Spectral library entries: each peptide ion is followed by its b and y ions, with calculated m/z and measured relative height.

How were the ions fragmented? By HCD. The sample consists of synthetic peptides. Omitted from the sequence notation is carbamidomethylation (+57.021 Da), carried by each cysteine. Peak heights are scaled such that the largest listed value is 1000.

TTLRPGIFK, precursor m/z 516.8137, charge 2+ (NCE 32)
147.1128:1000 (y1),
203.1026:194 (b2),
294.1812:585 (y2),
370.2267:39 (b7^2+),
415.7660:67 (y7^2+),
443.7609:51 (b8^2+),
466.2898:187 (y8^2+),
472.2878:256 (b4),
561.3395:250 (y5),
626.3621:122 (b6),
717.4406:98 (y6),
739.4461:796 (b7),
830.5247:287 (y7),
886.5145:497 (b8),
931.5724:65 (y8)

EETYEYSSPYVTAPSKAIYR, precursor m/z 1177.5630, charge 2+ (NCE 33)
175.1190:95 (y1),
259.0925:157 (b2),
338.1823:88 (y2),
360.1401:228 (b3),
451.2664:42 (y3),
522.3035:146 (y4),
523.2035:130 (b4),
650.3984:34 (y5),
652.2460:188 (b5),
683.3799:165 (y12^2+),
726.8959:42 (y13^2+),
737.4304:39 (y6),
815.3094:37 (b6),
834.4832:782 (y7),
851.9436:35 (y15^2+),
905.5203:371 (y8),
916.4649:30 (y16^2+),
1006.5680:745 (y9),
1105.6365:251 (y10),
1268.6997:76 (y11),
1365.7526:1000 (y12),
1452.7845:237 (y13),
1539.8165:224 (y14),
1702.8799:81 (y15)

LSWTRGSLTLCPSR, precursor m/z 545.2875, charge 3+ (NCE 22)
175.1190:12 (y1),
180.1055:26 (y3^2+),
201.1234:201 (b2),
260.1208:79 (y4^2+),
262.1510:7 (y2),
316.6629:77 (y5^2+),
322.6794:5 (b5^2+),
359.2037:357 (y3),
367.1867:86 (y6^2+),
394.7061:30 (b7^2+),
423.7287:17 (y7^2+),
451.2481:41 (b8^2+),
501.7720:141 (b9^2+),
519.2344:472 (y4),
558.3140:57 (b10^2+),
573.8060:27 (y10^2+),
624.3299:221 (y11^2+),
632.3185:239 (y5),
638.3293:49 (b11^2+),
644.3515:12 (b5),
701.3729:13 (b6),
717.3695:1000 (y12^2+),
733.3661:145 (y6),
760.8856:684 (y13^2+),
788.4050:59 (b7),
846.4502:22 (y7),
901.4890:99 (b8),
990.5037:8 (y9),
1002.5367:109 (b9),
1115.6207:66 (b10),
1275.6514:8 (b11)

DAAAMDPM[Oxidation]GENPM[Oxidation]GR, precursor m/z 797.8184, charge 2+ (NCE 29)
175.1190:32 (y1),
187.0713:283 (b2),
232.1404:73 (y2),
258.1085:826 (b3),
329.1456:653 (b4),
379.1758:11 (y3),
460.1860:111 (b5),
462.1891:12 (y8^2+),
476.2286:273 (y4),
510.7155:904 (y9^2+),
568.2290:176 (y10^2+),
575.2130:101 (b6),
590.2715:197 (y5),
633.7492:60 (y11^2+),
669.2678:52 (y12^2+),
704.7863:36 (y13^2+),
719.3141:38 (y6),
776.3356:189 (y7),
819.3011:35 (b8),
876.3226:11 (b9),
923.3710:65 (y8),
1020.4237:1000 (y9),
1119.4081:12 (b11),
1135.4507:438 (y10),
1266.4912:185 (y11),
1337.5283:57 (y12)